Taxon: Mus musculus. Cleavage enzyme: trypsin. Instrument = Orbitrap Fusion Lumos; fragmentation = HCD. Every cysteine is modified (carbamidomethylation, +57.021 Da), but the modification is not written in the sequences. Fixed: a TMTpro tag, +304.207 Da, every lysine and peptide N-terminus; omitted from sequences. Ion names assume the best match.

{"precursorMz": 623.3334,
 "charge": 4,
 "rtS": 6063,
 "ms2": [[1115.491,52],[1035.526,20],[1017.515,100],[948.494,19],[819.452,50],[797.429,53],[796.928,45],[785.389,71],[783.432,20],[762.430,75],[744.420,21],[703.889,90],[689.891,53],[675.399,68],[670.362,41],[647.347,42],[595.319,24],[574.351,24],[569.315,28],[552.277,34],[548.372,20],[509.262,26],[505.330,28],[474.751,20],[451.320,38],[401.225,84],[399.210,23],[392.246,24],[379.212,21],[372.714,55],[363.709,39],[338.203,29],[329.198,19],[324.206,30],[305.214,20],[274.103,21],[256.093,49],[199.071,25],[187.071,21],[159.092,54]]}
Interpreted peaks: 159.092 imm(W) | 256.093 int(DTG-H2O) | 274.103 int(DTG) | 305.214 tag ion | 399.210 y3 | 569.315 y5 | 647.347 b10 2+ | 670.362 y6 | 703.889 b11 2+ | 785.389 y7 | 796.928 b12 2+ | 797.429 b12 2+ isotope
Assignment: FSTGGTNRPAIWIDTGIHSR (prob. 0.90)
PTMs: only the fixed ones
Molecular formula: C104[13C]7H173N31[15N]2O32
Theoretical neutral mass: 2489.3100 Da
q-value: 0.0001
From protein: Carboxypeptidase A1 (Cpa1, Q7TPZ8)
Location: 162-181
Species: Mus musculus
Neutral mass: 2489.304 Da
Residues the ladder does not order: F1-A10, G16-I17, H18-R20